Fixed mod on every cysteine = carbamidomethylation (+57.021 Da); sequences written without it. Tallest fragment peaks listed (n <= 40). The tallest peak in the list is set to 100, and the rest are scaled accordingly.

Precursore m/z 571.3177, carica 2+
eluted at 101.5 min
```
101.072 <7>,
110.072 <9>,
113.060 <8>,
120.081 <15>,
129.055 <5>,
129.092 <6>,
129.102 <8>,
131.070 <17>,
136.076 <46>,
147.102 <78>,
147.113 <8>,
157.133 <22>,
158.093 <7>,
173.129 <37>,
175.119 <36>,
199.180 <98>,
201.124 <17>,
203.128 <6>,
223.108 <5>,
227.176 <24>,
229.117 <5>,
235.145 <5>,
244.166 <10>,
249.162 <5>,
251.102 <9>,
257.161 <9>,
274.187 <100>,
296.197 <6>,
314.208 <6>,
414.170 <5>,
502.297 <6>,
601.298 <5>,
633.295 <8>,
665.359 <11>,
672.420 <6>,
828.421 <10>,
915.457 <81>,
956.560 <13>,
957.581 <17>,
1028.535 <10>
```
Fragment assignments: {"175.12": "y1+ +R", "274.19": "y2+ +V", "502.30": "y4+ +LD", "665.36": "y5+ +Y", "828.42": "y6+ +Y", "915.46": "y7+ +S", "1028.54": "y8+ +I", "227.18": "b2+ +II", "314.21": "b3+ +S", "158.09": "y1-NH3+", "257.16": "y2-NH3+", "296.20": "b3-H2O+", "199.18": "a2+", "173.13": "int. IS-CO", "201.12": "int. IS", "223.11": "int. SY-CO", "229.12": "int. LD", "251.10": "int. SY", "136.08": "immonium Y"}
Interpretation: IISYYLDVR
Confidence in the match: 99%
Precursor mass error: +2.6 ppm
Cleavages seen: 7 of 8
Species: Chlamydomonas reinhardtii
Observed mass: 1140.621 Da
Residues whose order the peaks leave open: L6-D7

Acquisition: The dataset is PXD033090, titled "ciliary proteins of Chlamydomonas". Source species: Chlamydomonas reinhardtii. Conditions of this sample: strain: 21gr (CC-1690, mt+); genotype: wild type; material: cilia. Proteolysis was carried out with trypsin. Instrument = Q Exactive HF; fragmentation = HCD.